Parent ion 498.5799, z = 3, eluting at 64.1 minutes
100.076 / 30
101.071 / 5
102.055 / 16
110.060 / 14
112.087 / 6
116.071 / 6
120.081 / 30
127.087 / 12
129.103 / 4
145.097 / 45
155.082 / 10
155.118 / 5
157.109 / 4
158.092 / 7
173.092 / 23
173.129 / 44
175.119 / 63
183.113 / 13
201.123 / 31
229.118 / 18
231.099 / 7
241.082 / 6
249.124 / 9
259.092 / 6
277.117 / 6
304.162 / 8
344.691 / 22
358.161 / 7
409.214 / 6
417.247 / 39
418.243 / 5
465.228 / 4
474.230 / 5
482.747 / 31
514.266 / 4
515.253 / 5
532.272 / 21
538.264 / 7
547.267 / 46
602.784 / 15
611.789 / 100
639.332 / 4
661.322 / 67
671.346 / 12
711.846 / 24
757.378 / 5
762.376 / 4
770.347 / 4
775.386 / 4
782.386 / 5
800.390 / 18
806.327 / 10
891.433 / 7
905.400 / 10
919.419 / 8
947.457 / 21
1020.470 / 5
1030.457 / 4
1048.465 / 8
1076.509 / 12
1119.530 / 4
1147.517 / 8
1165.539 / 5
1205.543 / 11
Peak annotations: {"y1+ +R": 175.119, "y2+ +E": 304.162, "y3+ +L": 417.247, "y4+ +D": 532.272, "y5++ +R": 344.691, "y6++ +E": 409.214, "y7++ +F": 482.747, "y8++ +E": 547.267, "y9++ +E": 611.789, "y10++ +V": 661.322, "y11++ +T": 711.846, "b2+ +AT": 173.092, "y1-H2O+": 157.109, "y1-NH3+": 158.092, "y4-H2O+": 514.266, "y5-NH3+": 671.346, "y6-NH3+": 800.390, "y7-NH3+": 947.457, "y7-NH3++": 474.230, "y8-NH3+": 1076.509, "y8-H2O++": 538.264, "y9-NH3+": 1205.543, "y9-H2O++": 602.784, "b2-H2O+": 155.082, "a2+": 145.097, "TV-CO internal": 173.129, "TV-H2O internal": 183.113, "TV internal": 201.123, "VE internal": 229.118, "EE-CO internal": 231.099, "EE-H2O internal": 241.082, "EF-CO internal": 249.124, "EE internal": 259.092, "EF internal": 277.117, "VEE internal": 358.161, "immonium E": 102.055, "immonium R-NH3": 112.087, "immonium F": 120.081}
Likeliest peptide: ATVEEFERDLER
Assignment confidence: 99%
PTMs: none; Formula: C63H100N18O24; Calculated mass: 1492.7158 Da; Precursor mass error: +1.4 ppm; Explained intensity: 82%; Bond coverage: 11 of 11; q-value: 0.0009; Termini: one end was not made by the enzyme; Order taken from the database: none

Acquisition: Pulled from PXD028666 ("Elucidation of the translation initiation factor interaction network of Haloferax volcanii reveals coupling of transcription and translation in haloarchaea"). The sample was prepared from Haloferax volcanii. The protease here was trypsin. Instrument used: LTQ Orbitrap Velos. Fragmentation used: HCD.